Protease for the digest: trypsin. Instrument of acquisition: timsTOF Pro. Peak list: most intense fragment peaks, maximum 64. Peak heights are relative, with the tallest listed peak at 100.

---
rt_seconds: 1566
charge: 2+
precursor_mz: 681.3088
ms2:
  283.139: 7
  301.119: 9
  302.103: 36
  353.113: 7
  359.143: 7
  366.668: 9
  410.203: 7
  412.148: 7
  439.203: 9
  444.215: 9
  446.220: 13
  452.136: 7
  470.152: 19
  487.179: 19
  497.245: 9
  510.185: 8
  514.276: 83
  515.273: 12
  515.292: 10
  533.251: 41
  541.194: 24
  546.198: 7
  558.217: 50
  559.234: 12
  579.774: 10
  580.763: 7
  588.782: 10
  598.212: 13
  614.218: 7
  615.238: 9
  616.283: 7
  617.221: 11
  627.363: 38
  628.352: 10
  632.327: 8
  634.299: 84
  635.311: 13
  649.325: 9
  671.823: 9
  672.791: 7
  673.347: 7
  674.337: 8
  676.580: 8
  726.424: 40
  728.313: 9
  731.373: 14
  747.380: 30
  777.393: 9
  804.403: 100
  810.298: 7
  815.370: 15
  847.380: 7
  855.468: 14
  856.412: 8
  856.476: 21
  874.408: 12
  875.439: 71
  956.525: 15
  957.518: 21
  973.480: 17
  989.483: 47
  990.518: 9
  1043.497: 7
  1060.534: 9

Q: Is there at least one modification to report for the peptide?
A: Yes, the peptide bears propionamide on C11.

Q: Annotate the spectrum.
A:
y3 446.22
y4 533.25
y5 634.30
y6 747.38
y7 804.40
y8 875.44
y9 989.48
y10 1060.53
b3 302.10
b5 487.18
b6 558.22
b7 615.24
b8 728.31
y5-H2O 616.28
y10-NH3 1043.50
y11-NH3^2 579.77
b5-NH3 470.15
b6-NH3 541.19
b7-NH3 598.21
precursor-NH3^2 672.79

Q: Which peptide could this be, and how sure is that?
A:
1. DADANAGLTSC[+71.0371]PR (confidence 99%)

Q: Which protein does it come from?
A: SH3 and PX domain-containing protein 2A (SH3PXD2A, Q5TCZ1), residues 739 to 751.